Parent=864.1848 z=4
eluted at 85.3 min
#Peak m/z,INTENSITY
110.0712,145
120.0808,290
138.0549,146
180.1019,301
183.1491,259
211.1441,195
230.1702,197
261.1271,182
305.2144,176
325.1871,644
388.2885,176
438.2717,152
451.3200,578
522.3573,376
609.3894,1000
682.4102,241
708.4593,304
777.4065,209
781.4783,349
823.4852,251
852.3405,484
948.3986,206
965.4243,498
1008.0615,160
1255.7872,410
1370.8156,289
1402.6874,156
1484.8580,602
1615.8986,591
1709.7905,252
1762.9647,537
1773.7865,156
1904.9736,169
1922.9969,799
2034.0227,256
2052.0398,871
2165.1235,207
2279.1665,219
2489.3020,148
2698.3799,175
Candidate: LM[Oxidation]SSNSTDLPLNIEC[Carbamidomethyl]FMNDK[TMTpro]DVSAK[TMTpro]
Assignment confidence: 99%
Bonds covered: 17 of 24
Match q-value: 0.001
Protein match: Heat shock protein 105 kDa (Hsph1, Q66HA8)
Taxon: Rattus norvegicus
Assigned peaks:
120.0808,Imm-F
183.1491,internal-LP-CO
211.1441,internal-LP
261.1271,b2
305.2144,intact tag
325.1871,internal-PLN
438.2717,internal-LPLN
451.3200,y1
522.3573,y2
609.3894,y3
708.4593,y4
777.4065,internal-NDK[TMTpro]D
823.4852,y5
852.3405,b8
948.3986,b9-NH3
965.4243,b9
1255.7872,y6
1370.8156,y7
1402.6874,b13
1484.8580,y8
1615.8986,y9
1762.9647,y10
1904.9736,y11-H2O
1922.9969,y11
2034.0227,y12-H2O
2052.0398,y12
2165.1235,y13
2279.1665,y14
2489.3020,y16

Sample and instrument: Organism(s): Rattus norvegicus. Experimental condition: material: hippocampus; time: young adult (8 weeks old at start); tmt mix: ethanol gavage and water gavage rats; fraction: 24. The proteins had been digested by trypsin. The data come from Q Exactive HF.